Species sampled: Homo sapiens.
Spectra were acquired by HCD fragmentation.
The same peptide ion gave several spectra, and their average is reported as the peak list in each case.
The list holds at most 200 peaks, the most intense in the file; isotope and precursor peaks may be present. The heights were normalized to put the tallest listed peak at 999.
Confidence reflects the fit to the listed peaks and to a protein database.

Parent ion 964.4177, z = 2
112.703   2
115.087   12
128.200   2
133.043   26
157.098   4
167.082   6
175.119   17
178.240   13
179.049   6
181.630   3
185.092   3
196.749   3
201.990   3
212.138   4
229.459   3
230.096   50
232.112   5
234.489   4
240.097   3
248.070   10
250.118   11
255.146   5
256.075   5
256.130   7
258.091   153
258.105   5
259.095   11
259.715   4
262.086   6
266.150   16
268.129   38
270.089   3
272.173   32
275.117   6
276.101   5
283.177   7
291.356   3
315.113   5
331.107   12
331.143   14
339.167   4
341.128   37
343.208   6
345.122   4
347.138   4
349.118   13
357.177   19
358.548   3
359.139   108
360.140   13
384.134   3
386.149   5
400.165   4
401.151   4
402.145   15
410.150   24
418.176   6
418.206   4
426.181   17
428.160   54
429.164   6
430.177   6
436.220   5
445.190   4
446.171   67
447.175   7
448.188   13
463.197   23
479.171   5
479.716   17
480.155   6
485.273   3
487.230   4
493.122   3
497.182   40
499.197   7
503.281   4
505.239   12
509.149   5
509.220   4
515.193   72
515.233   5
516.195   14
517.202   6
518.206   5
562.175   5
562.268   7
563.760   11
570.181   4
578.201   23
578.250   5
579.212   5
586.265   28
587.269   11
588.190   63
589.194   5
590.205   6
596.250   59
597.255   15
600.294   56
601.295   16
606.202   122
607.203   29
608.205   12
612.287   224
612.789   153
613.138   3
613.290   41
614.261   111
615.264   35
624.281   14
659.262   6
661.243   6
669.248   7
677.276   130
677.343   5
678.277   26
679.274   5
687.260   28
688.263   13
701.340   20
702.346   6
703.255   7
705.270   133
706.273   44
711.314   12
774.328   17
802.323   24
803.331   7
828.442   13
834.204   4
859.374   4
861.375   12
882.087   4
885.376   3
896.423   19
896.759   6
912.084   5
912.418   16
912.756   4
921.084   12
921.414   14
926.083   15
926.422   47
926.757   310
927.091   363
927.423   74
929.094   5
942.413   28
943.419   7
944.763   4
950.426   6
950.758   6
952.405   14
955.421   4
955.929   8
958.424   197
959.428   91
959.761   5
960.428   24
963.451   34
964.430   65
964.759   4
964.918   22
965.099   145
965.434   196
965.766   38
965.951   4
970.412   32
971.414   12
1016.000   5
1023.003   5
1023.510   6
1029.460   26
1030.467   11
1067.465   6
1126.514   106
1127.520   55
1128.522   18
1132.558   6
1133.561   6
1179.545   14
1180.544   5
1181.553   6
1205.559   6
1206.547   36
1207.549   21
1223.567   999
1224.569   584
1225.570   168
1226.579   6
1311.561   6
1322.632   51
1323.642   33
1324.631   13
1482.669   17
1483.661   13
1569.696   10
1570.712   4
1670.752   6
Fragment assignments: y1 +R (175.12) | y2 +P (272.17) | y3 +A (343.21) | y5 +PC(cam) (600.29) | y6 +T (701.34) | y7 +C(cam) (861.38) | y8 +P (958.42) | y8++ (479.72) | y9 +A (1029.46) | y9++ (515.23) | y10 +P (1126.51) | y10++ (563.76) | y11 +P (1223.57) | y11++ (612.29) | y12 +V (1322.63) | y13 +C(cam) (1482.67) | y14 +S (1569.70) | y15 +T (1670.75) | b2 +PC(cam) (258.09) | b3 +T (359.14) | b4 +S (446.17) | b5 +C(cam) (606.20) | b6 +V (705.27) | b7 +P (802.32) | b9 +PA (970.41) | b10 +P (1067.47) | y2-NH3 (255.15) | y11-H2O (1205.56) | y11-NH3 (1206.55) | b3-H2O (341.13) | b4-H2O (428.16) | b5-H2O (588.19) | b6-H2O (687.26) | b9-H2O (952.41) | a2 (230.10) | a3 (331.14) | a4 (418.18) | a5 (578.20) | a6 (677.28) | a7 (774.33) | a9 (942.41) | precursor-H2O++ (955.42) | precursor++ (964.43) | internal-SC(cam) (248.07) | internal-C(cam)T (262.09) | internal-PPA (266.15) | internal-C(cam)TS-H2O (331.11) | internal-SC(cam)V (347.14) | internal-C(cam)TS (349.12) | internal-PAPC(cam) (426.18) | internal-APC(cam)T (430.18) | internal-TSC(cam)V (448.19) | internal-C(cam)TSC(cam) (509.15) | internal-PPAPC(cam)T (624.28) | immonium C(cam) (133.04) | b2 isotope (259.10) | b3 isotope (360.14) | b4-H2O isotope (429.16) | b4 isotope (447.18) | a5 isotope (579.21) | b5-H2O isotope (589.19) | y5 isotope (601.30) | b5 isotope (607.20) | b5 2nd isotope (608.21) | y11++ isotope (612.79) | y11++ 2nd isotope (613.29) | a6 isotope (678.28) | a6 2nd isotope (679.27) | b6-H2O isotope (688.26) | y6 isotope (702.35) | b6 isotope (706.27) | b7 isotope (803.33) | a9 isotope (943.42) | precursor-H2O++ isotope (955.93) | y8 isotope (959.43) | y8 2nd isotope (960.43) | precursor++ isotope (964.92) | b9 isotope (971.41) | y9 isotope (1030.47) | y10 isotope (1127.52) | y10 2nd isotope (1128.52) | y11-NH3 isotope (1207.55) | y11 isotope (1224.57) | y11 2nd isotope (1225.57) | y11 3rd isotope (1226.58) | y12 isotope (1323.64) | y12 2nd isotope (1324.63) | y13 isotope (1483.66) | y14 isotope (1570.71)
Peptide call: PC(cam)TSC(cam)VPPAPC(cam)TPC(cam)APR
Certainty: 99%
PTMs: carbamidomethylation on C2, carbamidomethylation on C5, carbamidomethylation on C11 and carbamidomethylation on C14
Chemical formula: C78H126N24O25S4
Order taken from the database: P1-C2, P13-C14